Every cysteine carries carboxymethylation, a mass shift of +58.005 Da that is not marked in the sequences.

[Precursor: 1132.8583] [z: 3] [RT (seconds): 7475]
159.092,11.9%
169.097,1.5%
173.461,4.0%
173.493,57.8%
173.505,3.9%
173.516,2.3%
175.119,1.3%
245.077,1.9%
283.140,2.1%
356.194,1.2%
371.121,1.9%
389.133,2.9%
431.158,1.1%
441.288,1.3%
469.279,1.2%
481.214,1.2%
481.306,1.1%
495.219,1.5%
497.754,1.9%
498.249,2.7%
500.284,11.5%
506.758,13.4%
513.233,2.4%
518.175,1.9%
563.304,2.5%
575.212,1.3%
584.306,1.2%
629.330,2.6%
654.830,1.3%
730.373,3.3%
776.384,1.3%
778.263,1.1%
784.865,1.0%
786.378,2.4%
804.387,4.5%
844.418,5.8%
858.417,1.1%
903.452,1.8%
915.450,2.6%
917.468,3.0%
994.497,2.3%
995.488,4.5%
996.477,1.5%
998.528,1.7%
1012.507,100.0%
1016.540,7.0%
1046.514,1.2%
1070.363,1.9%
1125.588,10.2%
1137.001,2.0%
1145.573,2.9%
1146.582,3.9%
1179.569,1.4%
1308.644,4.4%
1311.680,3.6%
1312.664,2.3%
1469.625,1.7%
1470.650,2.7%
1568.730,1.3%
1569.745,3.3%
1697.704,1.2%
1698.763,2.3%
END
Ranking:
1. IGAGGIDGYLVEYCVEGSDEWIPANTEPVER 99%
Modified residues: only the fixed ones; Calculated mass: 3395.5504 Da; Error: +0.8 ppm; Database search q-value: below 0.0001; Measured neutral mass: 3395.553 Da
Marked peaks: 159.09 (immonium W) | 169.10 (PA internal) | 175.12 (y1) | 245.08 (DE internal) | 283.14 (PAN internal) | 356.19 (b5) | 389.13 (EGSD internal) | 431.16 (DEW internal) | 469.28 (b6) | 497.75 (y9-H2O^2+) | 498.25 (y9-NH3^2+) | 500.28 (y4) | 506.76 (y9^2+) | 513.23 (PANTE internal) | 563.30 (y10^2+) | 584.31 (b7) | 629.33 (y5) | 730.37 (y6) | 786.38 (b9-H2O) | 804.39 (b9) | 844.42 (y7) | 915.45 (y8) | 917.47 (b10) | 994.50 (y9-H2O) | 995.49 (y9-NH3) | 998.53 (b11-H2O) | 1012.51 (y9) | 1016.54 (b11) | 1125.59 (y10) | 1145.57 (b12) | 1146.58 (b12 isotope) | 1308.64 (b13) | 1311.68 (y11) | 1568.73 (b15)

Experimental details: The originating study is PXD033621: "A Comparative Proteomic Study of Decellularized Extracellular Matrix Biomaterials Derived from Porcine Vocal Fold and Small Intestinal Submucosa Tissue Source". Species sampled: Sus scrofa. Sample details: material: vocal fold; treatment: native (not decellularized). The digest was prepared with trypsin. The mass spectrometer was Orbitrap Fusion.